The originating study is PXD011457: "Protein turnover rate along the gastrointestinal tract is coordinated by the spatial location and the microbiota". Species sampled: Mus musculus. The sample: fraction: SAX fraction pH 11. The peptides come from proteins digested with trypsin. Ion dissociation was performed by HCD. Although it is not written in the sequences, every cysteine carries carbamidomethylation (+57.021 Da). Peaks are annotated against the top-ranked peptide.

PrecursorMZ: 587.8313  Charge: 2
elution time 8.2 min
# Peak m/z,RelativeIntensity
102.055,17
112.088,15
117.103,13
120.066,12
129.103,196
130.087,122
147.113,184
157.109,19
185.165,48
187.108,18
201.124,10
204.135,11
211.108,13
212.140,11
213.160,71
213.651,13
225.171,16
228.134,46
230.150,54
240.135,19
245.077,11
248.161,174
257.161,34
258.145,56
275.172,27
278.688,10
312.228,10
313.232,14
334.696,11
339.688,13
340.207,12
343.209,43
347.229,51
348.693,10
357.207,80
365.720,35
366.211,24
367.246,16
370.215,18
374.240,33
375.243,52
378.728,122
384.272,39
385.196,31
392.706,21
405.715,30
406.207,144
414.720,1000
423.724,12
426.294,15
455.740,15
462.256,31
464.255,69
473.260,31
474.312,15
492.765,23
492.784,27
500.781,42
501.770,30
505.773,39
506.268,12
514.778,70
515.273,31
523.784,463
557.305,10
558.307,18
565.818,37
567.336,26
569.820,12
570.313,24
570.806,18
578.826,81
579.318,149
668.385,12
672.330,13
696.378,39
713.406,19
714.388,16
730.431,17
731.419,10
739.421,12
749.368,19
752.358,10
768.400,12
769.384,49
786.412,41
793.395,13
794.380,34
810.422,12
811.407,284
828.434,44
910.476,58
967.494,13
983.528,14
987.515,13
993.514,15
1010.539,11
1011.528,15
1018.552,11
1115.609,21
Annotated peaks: 102.055 = immonium E; 112.088 = immonium R-NH3; 129.103 = y1-H2O; 130.087 = y1-NH3; 147.113 = y1; 201.124 = VT internal; 230.150 = y2-H2O; 245.077 = ED internal; 248.161 = y2; 347.229 = y3; 348.693 = b6-NH3++; 357.207 = b6++; 405.715 = b7-H2O++; 406.207 = b7-NH3++; 414.720 = b7++; 426.294 = b3; 455.740 = b8-NH3++; 462.256 = y4; 464.255 = b8++; 505.773 = b9-H2O++; 506.268 = b9-NH3++; 514.778 = b9++; 567.336 = b5-NH3; 578.826 = p-H2O++; 579.318 = p-NH3++; 696.378 = b6-NH3; 713.406 = b6; 749.368 = y7; 810.422 = b7-H2O; 811.407 = b7-NH3; 828.434 = b7; 910.476 = b8-NH3; 1010.539 = b9-H2O; 1011.528 = b9-NH3; 1018.552 = y9
Peptide: RLRGTEDVTK
Probability: 0.99
Other possibilities: nothing close
Mods: none
Formula: C48H87N17O17
Monoisotopic mass: 1173.6466 Da
Precursor error: +1.2 ppm
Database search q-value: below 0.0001
Protein match: Solute carrier family 2, facilitated glucose transporter member 2 (Slc2a2, P14246)
Residues whose order the peaks leave open: L2-R3, G4-E6